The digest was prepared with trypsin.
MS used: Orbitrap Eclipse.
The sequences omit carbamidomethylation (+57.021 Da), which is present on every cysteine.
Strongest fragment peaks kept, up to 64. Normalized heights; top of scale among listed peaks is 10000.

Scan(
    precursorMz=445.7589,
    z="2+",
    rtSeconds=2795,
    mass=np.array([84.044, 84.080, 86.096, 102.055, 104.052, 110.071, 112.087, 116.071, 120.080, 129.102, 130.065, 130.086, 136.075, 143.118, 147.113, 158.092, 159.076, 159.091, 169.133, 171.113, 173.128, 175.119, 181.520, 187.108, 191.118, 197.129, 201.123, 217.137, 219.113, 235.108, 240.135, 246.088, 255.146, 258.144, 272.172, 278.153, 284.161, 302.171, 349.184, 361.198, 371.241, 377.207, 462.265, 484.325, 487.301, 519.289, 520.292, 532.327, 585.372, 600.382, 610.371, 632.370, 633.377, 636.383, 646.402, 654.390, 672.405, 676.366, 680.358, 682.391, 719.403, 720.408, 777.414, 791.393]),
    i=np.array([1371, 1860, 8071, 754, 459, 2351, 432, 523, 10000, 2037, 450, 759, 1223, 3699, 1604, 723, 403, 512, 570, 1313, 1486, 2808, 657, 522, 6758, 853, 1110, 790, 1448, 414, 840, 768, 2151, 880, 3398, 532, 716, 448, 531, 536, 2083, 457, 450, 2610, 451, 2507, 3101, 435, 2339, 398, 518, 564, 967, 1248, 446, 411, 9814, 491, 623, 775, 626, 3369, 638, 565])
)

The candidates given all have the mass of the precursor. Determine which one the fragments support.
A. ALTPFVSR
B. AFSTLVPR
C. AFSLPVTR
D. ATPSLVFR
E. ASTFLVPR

It's B: AFSTLVPR. Matches among the b and y ions: 1 for A, 7 for B, 4 for C, 1 for D and 5 for E.

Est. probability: 0.99
Annotation:
86.10 immonium L/I
112.09 immonium R-NH3
120.08 immonium F
158.09 y1-NH3
169.13 internal VP-CO
175.12 y1
191.12 a2
197.13 internal VP
219.11 b2
235.11 internal FS
255.15 y2-NH3
272.17 y2
278.15 a3
284.16 internal STL-H2O
302.17 internal STL
371.24 y3
484.33 y4
585.37 y5
654.39 y6-H2O
672.41 y6